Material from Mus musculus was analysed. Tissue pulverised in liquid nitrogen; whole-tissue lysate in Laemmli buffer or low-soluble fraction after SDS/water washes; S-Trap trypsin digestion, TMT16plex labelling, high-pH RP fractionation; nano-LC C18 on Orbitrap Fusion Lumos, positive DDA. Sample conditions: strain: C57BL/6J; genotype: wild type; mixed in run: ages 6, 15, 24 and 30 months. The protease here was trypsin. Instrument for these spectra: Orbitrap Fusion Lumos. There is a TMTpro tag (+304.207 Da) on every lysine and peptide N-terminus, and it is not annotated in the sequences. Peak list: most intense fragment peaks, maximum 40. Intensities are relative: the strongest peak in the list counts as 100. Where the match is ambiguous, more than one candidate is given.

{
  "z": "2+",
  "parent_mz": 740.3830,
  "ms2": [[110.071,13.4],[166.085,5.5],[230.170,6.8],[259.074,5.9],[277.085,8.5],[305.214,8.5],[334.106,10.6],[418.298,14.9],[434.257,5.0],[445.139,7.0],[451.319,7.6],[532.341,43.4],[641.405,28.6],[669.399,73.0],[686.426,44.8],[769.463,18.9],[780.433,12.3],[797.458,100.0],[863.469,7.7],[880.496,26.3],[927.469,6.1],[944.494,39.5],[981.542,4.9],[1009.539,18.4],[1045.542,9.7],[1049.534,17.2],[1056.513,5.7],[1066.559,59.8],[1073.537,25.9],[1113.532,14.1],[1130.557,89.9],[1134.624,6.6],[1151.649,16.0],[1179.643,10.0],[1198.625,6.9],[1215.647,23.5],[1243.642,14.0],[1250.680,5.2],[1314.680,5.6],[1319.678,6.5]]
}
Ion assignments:
- 166.085: y1
- 418.298: b1
- 532.341: b2
- 669.399: b3
- 797.458: b4
- 944.494: b5
- 1073.537: b6
- 1130.557: b7
- 1243.642: b8
- 1314.680: b9
- 780.433: b4-NH3
- 880.496: b5-CH4SO
- 927.469: b5-NH3
- 1009.539: b6-CH4SO
- 1056.513: b6-NH3
- 1066.559: b7-CH4SO
- 1113.532: b7-NH3
- 1179.643: b8-CH4SO
- 1250.680: b9-CH4SO
- 641.405: a3
- 769.463: a4
- 1045.542: a6
- 1215.647: a8
- 259.074: int(M[Oxidation]E-H2O)
- 277.085: int(M[Oxidation]E)
- 334.106: int(M[Oxidation]EG)
- 110.071: immonium H
- 305.214: cleaved tag
Shortlist: {"LNHQM[Oxidation]EGLAF": "99%"}
Molecular formula: C59[13C]7H103N15[15N]2O19S | Theoretical neutral mass: 1478.7512 Da | Intensity explained: 84% | Bond coverage: 9 of 9 | Taxon: Mus musculus